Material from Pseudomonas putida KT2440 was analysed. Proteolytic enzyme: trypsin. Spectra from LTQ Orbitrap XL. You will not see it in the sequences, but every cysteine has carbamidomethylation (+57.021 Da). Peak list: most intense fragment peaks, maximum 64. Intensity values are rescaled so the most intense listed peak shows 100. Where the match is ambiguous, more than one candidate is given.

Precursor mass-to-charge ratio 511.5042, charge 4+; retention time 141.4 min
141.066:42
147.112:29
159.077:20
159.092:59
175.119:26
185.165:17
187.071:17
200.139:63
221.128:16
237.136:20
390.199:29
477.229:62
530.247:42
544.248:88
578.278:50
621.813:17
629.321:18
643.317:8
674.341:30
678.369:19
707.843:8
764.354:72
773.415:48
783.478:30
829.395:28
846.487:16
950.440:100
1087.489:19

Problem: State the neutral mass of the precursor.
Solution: Evaluating 4 × (m/z − 1.00728) gives 2041.988 Da.

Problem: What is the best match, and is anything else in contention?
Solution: ADAKGSVEVVHWWTSGGEK
Chance of being right: 99%
Alternatives: -

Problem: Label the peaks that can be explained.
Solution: 147.112 (y1), 159.077 (a2), 159.092 (imm(W)), 187.071 (b2), 200.139 (int AK), 390.199 (y4), 477.229 (y5), 530.247 (b6), 544.248 (y9 2+), 578.278 (y6), 629.321 (b7), 643.317 (y11 2+), 707.843 (y12 2+), 764.354 (y7), 829.395 (y15 2+), 950.440 (y8), 1087.489 (y9)